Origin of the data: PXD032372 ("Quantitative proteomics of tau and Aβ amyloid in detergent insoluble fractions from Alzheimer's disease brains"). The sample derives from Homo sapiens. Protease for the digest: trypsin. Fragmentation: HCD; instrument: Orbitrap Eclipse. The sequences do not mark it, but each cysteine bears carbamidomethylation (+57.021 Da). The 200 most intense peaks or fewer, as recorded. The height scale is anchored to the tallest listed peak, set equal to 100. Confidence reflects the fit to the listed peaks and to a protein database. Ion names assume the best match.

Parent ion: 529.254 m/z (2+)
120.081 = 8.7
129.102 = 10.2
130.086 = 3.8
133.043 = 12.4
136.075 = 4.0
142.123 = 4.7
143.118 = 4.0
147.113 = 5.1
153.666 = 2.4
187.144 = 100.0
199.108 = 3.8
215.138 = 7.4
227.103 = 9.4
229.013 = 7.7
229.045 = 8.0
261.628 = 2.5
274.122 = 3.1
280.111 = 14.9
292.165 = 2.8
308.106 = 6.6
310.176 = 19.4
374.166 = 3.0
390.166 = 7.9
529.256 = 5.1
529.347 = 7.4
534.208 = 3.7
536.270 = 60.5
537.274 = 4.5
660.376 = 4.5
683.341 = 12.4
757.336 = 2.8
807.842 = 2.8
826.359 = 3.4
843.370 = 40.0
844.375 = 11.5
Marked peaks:
147.113: y1 +K
310.176: y2 +Y
536.270: y4 +PE
683.341: y5 +F
843.370: y6 +C
215.138: b2 +TI
129.102: y1-18
130.086: y1-17
292.165: y2-18
187.144: a2
529.256: parent^2+
199.108: internal PE-28
227.103: internal PE
274.122: internal IC
280.111: internal CF-28
308.106: internal CF
390.166: internal PEY
120.081: F immonium
133.043: C(cam) immonium
136.075: Y immonium
537.274: y4 isotope
844.375: y6 isotope
Suggested sequence: TICFPEYK
Estimated confidence: 99%
Mods: only the fixed ones
Chemical formula: C49H72N10O14S
Matched intensity: 86%
Protein's organism: Homo sapiens
Peptide ends: one end was not made by the enzyme
Order not fixed by the main ion series: T1-I2, P5-E6